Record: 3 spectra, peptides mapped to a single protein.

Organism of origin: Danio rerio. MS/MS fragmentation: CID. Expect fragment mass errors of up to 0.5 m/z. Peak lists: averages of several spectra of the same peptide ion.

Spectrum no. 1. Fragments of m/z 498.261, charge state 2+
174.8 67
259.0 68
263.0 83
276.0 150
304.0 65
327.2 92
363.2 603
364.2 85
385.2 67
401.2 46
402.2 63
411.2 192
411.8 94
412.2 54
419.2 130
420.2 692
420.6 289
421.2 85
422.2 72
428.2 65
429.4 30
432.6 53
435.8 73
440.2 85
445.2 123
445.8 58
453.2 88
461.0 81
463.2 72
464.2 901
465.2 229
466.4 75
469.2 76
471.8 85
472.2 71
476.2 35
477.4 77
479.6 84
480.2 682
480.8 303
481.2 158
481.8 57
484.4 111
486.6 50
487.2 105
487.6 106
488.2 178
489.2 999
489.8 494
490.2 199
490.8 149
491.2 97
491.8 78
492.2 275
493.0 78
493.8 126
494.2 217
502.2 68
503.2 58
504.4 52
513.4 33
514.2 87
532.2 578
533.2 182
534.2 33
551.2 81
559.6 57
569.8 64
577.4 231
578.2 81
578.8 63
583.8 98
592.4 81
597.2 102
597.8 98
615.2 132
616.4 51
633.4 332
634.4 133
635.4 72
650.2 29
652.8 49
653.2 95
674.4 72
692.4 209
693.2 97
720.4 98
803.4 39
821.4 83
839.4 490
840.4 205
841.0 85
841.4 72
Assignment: GVFDLTSTR
Reliability: near certain
Ion assignments:
489.2 → parent-H2O++
464.2 → y4+
420.2 → y7++
363.2 → y3+
532.2 → b5+
839.4 → y7+
633.4 → b6+
577.4 → y5+
465.2 → y4+ 13C
692.4 → y6+
840.4 → y7+ 13C
533.2 → b5+ 13C
276.0 → y2+ or a3+
634.4 → b6+ 13C
419.2 → b4+
720.4 → b7+
514.2 → b5-H2O+
364.2 → y3+ 13C
821.4 → b8+
674.4 → y6-H2O+
401.2 → b4-H2O+
803.4 → b8-H2O+

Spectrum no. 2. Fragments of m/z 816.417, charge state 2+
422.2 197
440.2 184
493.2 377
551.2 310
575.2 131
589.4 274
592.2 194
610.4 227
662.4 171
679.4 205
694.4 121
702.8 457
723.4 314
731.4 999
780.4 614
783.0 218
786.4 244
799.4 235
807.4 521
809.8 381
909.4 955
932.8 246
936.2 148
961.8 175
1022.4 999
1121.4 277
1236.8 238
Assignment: AVGPADVIETQFEGAK
Reliability: near certain
Ion assignments:
731.4 → y14++
1022.4 → y9+
909.4 → y8+
780.4 → y7+
807.4 → parent-H2O++
702.8 → y13++
493.2 → b6-H2O+
723.4 → b8+
551.2 → y5+
1121.4 → y10+
1236.8 → y11+
610.4 → b7+
679.4 → y6+
592.2 → b7-H2O+
662.4 → y6-NH3+

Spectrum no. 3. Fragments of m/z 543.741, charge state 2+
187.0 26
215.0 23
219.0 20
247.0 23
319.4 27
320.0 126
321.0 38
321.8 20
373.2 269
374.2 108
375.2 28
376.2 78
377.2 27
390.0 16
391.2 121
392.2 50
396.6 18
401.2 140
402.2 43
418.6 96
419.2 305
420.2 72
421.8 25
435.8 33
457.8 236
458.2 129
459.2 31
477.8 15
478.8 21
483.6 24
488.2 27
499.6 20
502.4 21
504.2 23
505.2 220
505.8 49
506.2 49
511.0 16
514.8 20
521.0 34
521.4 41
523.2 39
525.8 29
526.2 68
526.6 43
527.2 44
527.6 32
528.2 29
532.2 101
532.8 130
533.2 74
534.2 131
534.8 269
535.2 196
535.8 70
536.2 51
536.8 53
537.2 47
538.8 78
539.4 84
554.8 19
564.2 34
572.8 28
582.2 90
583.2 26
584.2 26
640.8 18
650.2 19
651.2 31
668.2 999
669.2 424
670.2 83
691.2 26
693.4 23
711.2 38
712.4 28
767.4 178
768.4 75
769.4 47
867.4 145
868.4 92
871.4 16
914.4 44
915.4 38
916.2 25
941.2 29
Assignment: GDFVYENDK
Reliability: near certain
Ion assignments:
668.2 → y5+
669.2 → y5+ 13C
419.2 → b4+
534.8 → parent-H2O++
457.8 → y7++
505.2 → y4+
767.4 → y6+
401.2 → b4-H2O+
320.0 → b3+
391.2 → a4+
582.2 → b5+
376.2 → y3+
768.4 → y6+ 13C
420.2 → b4+ 13C
914.4 → y7+
402.2 → b4-H2O+ 13C
711.2 → b6+
564.2 → b5-H2O+
651.2 → y5-NH3+
488.2 → y4-NH3+
377.2 → y3+ 13C
583.2 → b5+ 13C

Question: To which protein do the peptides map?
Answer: Probable imidazolonepropionase (amdhd1, Q7SXK5).

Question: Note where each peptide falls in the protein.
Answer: AVGPADVIETQFEGAK (53-68), GVFDLTSTR (237-245), GDFVYENDK (421-429).

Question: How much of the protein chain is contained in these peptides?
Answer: 34 of its 433 residues (8%).